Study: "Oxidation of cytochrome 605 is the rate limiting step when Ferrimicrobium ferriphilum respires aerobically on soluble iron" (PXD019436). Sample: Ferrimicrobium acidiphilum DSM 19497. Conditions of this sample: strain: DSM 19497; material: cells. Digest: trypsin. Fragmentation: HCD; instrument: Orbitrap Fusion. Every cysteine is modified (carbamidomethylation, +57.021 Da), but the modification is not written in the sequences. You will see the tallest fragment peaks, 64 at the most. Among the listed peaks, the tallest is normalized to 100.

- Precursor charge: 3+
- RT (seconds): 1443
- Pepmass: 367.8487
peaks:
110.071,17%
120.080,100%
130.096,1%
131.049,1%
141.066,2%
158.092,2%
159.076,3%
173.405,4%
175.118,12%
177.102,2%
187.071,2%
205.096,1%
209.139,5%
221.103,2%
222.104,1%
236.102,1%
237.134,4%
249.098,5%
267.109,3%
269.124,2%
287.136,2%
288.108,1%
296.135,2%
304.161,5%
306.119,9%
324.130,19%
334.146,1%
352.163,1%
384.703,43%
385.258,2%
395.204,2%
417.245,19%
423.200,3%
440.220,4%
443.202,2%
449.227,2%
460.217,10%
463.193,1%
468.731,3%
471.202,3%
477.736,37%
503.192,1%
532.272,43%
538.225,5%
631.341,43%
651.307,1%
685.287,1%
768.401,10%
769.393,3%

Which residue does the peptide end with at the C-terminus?
Residue: arginine (R).

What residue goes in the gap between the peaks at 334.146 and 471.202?
A difference of 137.056 is observed; it matches histidine (H), residue mass 137.059.

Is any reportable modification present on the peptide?
No, none.

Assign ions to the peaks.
{"175.118": "y1", "304.161": "y2", "417.245": "y3", "532.272": "y4", "631.341": "y5", "768.401": "y6", "384.703": "y6 2+", "449.227": "y7 2+", "477.736": "y8 2+", "205.096": "b2", "334.146": "b3", "471.202": "b4", "236.102": "b4 2+", "685.287": "b6", "158.092": "y1-NH3", "287.136": "y2-NH3", "440.220": "y7-H2O 2+", "468.731": "y8-H2O 2+", "177.102": "a2", "443.202": "a4", "159.076": "int(GE-CO)", "187.071": "int(GE)", "209.139": "int(HV-CO)", "237.134": "int(HV)", "249.098": "int(EH-H2O)", "267.109": "int(EH)", "306.119": "int(GEH-H2O)", "324.130": "int(GEH)", "352.163": "int(HVD)", "423.200": "int(GEHV)", "110.071": "imm H", "120.080": "imm F"}

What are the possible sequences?
1. FGEHVDIER (99%)